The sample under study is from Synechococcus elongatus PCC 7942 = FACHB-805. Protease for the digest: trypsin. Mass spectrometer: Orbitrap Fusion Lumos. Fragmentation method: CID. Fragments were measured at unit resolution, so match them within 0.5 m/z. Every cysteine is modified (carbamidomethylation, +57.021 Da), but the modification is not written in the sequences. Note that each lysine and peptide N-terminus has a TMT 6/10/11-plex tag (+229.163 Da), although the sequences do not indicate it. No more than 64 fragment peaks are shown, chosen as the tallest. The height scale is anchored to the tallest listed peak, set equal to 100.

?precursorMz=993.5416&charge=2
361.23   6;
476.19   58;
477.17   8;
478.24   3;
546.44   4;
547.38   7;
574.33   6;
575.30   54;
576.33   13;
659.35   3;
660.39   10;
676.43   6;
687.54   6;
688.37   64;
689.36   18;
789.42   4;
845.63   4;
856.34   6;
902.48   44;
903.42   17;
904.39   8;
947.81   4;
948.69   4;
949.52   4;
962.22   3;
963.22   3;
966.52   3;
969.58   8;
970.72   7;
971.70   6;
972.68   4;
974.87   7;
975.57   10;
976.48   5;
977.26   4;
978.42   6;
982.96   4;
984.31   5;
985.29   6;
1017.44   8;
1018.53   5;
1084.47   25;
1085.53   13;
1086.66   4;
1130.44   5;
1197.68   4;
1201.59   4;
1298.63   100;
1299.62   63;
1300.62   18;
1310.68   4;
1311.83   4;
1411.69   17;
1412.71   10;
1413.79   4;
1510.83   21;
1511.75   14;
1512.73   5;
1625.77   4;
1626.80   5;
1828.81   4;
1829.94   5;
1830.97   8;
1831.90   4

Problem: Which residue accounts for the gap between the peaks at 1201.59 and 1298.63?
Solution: Observed 97.04, residue mass 97.05, matched to proline (P).

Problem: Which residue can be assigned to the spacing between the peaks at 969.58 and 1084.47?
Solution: A residue mass of 115.03, that of aspartate (D), matches the observed gap of 114.89.

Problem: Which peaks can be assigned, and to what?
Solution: [(676.43, "y6+"), (789.42, "y7+"), (902.48, "y8+"), (1017.44, "y9+"), (1130.44, "y10+"), (1201.59, "y11+"), (1298.63, "y12+"), (1411.69, "y13+"), (1510.83, "y14+"), (1625.77, "y15+"), (361.23, "b1+"), (476.19, "b2+"), (575.30, "b3+"), (688.37, "b4+"), (856.34, "b6+"), (969.58, "b7+"), (1084.47, "b8+"), (1197.68, "b9+"), (1310.68, "b10+"), (659.35, "y6-NH3+"), (547.38, "a3+"), (660.39, "a4+"), (477.17, "b2+ M+1"), (576.33, "b3+ M+1"), (689.36, "b4+ M+1"), (903.42, "y8+ M+1"), (1018.53, "y9+ M+1"), (1085.53, "b8+ M+1"), (1299.62, "y12+ M+1"), (1311.83, "b10+ M+1"), (1412.71, "y13+ M+1"), (1511.75, "y14+ M+1"), (1626.80, "y15+ M+1")]

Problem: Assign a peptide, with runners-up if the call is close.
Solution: {"MDVIPAIDLLGGQCVR": "99%"}

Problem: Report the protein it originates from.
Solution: 1-(5-phosphoribosyl)-5-[(5-phosphoribosylamino)methylideneamino] imidazole-4-carboxamide isomerase (hisA, Q8GJM0), residues 1 to 16.

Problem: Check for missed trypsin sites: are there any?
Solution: No missed sites.

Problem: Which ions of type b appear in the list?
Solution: b1, b2, b3, b4, b6, b7, b8, b9 and b10.

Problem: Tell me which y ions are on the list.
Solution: y6, y7, y8, y9, y10, y11, y12, y13, y14 and y15.